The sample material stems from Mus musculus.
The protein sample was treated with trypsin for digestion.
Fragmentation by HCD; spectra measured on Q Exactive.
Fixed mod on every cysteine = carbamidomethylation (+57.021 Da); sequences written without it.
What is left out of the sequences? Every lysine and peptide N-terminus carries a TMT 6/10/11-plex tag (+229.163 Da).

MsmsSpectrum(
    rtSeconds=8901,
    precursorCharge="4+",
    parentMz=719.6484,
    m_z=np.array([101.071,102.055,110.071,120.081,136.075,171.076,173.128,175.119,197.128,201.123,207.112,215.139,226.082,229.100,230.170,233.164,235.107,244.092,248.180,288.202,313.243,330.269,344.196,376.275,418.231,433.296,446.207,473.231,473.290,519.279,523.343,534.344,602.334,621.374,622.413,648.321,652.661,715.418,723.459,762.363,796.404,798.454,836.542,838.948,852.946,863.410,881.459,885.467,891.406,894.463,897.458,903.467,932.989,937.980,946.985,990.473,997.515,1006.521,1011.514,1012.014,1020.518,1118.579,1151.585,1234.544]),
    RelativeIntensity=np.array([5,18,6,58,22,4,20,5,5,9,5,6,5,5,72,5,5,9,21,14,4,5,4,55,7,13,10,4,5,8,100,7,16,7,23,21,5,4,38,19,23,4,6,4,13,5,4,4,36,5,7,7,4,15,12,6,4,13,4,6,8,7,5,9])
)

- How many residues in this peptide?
  Peptide length = 19 residues.

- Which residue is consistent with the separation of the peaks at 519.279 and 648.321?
  The residue matching the gap of 129.042 is glutamate (E), residue mass 129.043.

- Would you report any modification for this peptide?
  No, there is none to report.

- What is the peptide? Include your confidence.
  GMTENEVEDKLTSFITVFK
Match probability: 0.99

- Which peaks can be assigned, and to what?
  376.28 y1 +K
523.34 y2 +F
622.41 y3 +V
723.46 y4 +T
836.54 y5 +I
418.23 b2 +GM
519.28 b3 +T
648.32 b4 +E
762.36 b5 +N
891.41 b6 +E
990.47 b7 +V
1234.54 b9 +ED
796.40 b10^2 +K
852.95 b11^2 +L
903.47 b12^2 +T
946.99 b13^2 +S
1020.52 b14^2 +F
894.46 b12-H2O^2
937.98 b13-H2O^2
1011.51 b14-H2O^2
1012.01 b14-NH3^2
1118.58 b16-H2O^2
863.41 a6
173.13 int. TV-CO
197.13 int. LT-H2O
201.12 int. TV
207.11 int. SF-CO
215.14 int. LT
226.08 int. EN-H2O
235.11 int. SF
244.09 int. EN
473.29 int. DK
602.33 int. EDK
715.42 int. EDKL
102.06 imm(E)
120.08 imm(F)
230.17 whole tag